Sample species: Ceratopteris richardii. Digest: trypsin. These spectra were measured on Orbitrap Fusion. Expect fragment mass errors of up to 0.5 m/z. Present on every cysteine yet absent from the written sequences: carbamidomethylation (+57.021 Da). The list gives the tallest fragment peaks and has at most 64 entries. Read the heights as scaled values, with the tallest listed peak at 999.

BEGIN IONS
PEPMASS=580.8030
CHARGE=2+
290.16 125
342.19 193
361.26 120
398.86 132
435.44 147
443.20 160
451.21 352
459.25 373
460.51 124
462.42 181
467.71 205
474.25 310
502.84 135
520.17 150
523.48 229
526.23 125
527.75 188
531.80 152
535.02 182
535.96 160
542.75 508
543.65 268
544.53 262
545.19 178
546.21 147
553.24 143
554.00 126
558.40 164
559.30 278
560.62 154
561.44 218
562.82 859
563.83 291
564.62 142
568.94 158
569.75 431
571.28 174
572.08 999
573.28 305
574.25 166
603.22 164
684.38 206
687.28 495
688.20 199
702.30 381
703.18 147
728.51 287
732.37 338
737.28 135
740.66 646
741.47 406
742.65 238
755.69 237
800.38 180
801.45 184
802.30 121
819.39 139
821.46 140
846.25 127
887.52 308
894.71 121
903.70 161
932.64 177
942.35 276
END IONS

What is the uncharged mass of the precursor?
It is 1159.591 Da, since (m/z − 1.00728) × 2 gives that value.

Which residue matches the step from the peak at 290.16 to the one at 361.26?
It works out to 71.10, which fits alanine (A) (residue mass 71.04).

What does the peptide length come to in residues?
Peptide length = 11 residues.

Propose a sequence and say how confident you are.
1) SMAAIEVPSQK | 99%

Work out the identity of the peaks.
290.16 → b3
361.26 → b4
459.25 → y4
474.25 → b5
558.40 → y5
572.08 → precursor-18(2+)
603.22 → b6
684.38 → b7-18
687.28 → y6
688.20 → y6+i
702.30 → b7
703.18 → b7+i
800.38 → y7
942.35 → y9

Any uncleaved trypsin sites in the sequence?
None were missed.

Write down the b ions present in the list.
b3, b4, b5, b6 and b7.

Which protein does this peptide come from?
Uncharacterized protein (KP509_34G055000, A0A8T2QK62), residues 3175 to 3185.